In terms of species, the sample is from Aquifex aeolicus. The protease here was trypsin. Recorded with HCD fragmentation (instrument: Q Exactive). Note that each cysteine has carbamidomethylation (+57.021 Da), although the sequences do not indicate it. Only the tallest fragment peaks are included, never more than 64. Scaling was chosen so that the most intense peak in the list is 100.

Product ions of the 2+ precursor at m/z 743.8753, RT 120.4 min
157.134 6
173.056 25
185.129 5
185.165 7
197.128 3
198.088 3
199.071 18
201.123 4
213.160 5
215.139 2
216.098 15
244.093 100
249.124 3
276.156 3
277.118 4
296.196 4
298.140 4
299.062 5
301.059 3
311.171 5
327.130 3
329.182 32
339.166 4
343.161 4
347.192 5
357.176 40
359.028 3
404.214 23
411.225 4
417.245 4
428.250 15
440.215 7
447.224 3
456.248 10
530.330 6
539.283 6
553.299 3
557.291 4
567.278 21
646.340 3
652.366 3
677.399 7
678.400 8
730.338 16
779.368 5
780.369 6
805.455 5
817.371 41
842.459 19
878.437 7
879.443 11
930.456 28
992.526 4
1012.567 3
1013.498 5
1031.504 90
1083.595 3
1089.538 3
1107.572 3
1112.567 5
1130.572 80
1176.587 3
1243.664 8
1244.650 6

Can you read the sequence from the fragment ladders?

Precursor at m/z 743.8753 and 2+, hence neutral mass 1485.736 Da.

y series | from C-terminus | start H2O + H+ (19.018):
y2 276.156: +257.138 = possibly E + K, or R + T
y3 347.192: +71.036 = A
y4 404.214: +57.022 = G
y5 567.278: +163.064 = Y
y6 730.338: +163.060 = Y
y7 817.371: +87.033 = S
y8 930.456: +113.085 = L/I
y9 1031.504: +101.048 = T
y10 1130.572: +99.068 = V
y11 1243.664: +113.092 = L/I
Remaining mass between the last y ion and MH+: 243.08 = possibly D + Q, or E + N

From the N-terminus, the b series, with one proton (1.007) as its origin:
b2 173.056: +172.049 = possibly D + G
b3 244.093: +71.037 = A
b4 357.176: +113.083 = L/I
b5 456.248: +99.072 = V
b6 557.291: +101.043 = T

Combined: <gap 172.049>ALVTLSYYGA<gap 257.138>. These steps give only the mass of each gap. Any L could be I.

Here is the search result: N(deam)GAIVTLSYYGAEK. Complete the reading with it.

172.049 Da is N(deam)G, whose residues add up to 172.048.
257.138 Da is EK, whose residues add up to 257.138.
The whole peptide comes to 1485.735 Da, against 1485.736 measured.

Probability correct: 98%
Peak annotations:
- y2 +EK, 276.16
- y3 +A, 347.19
- y4 +G, 404.21
- y5 +Y, 567.28
- y6 +Y, 730.34
- y7 +S, 817.37
- y8 +L, 930.46
- y9 +T, 1031.50
- y10 +V, 1130.57
- y11 +I, 1243.66
- b2 +N(deam)G, 173.06
- b3 +A, 244.09
- b4 +I, 357.18
- b5 +V, 456.25
- b6 +T, 557.29
- y3-18, 329.18
- y9-18, 1013.50
- y10-18, 1112.57
- b4-18, 339.17
- b6-18, 539.28
- b7-18, 652.37
- a3, 216.10
- a5, 428.25
- internal-AI-28, 157.13
- internal-AI, 185.13
- internal-IV-28, 185.17
- internal-TL-18, 197.13
- internal-VT, 201.12
- internal-IV, 213.16
- internal-TL, 215.14